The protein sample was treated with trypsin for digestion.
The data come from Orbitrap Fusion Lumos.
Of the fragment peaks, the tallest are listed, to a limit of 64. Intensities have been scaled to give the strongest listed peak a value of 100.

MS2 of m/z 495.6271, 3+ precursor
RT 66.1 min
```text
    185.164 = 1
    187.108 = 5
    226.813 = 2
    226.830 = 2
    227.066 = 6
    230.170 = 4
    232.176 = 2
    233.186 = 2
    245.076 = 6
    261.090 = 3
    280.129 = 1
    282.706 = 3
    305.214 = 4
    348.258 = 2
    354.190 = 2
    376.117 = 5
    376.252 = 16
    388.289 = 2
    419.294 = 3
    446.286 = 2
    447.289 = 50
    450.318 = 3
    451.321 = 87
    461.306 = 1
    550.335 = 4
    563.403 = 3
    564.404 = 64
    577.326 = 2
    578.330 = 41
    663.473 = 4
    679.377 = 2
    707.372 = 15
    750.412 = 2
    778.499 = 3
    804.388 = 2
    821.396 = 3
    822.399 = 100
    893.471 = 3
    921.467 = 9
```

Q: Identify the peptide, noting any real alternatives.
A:
  [TMTpro]-AAMEDVLK[TMTpro] - 0.99

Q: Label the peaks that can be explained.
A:
y1: 451.32
y2: 564.40
y2^2+: 282.71
y3: 663.47
y4: 778.50
b1: 376.25
b2: 447.29
b3: 578.33
b4: 707.37
b5: 822.40
b6: 921.47
b5-H2O: 804.39
a1: 348.26
a2: 419.29
a3: 550.34
a4: 679.38
a6: 893.47
internal ED-H2O: 227.07
internal ED: 245.08
internal ME: 261.09
internal MED: 376.12
intact tag: 305.21

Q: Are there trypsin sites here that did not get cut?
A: Missed cleavages: none.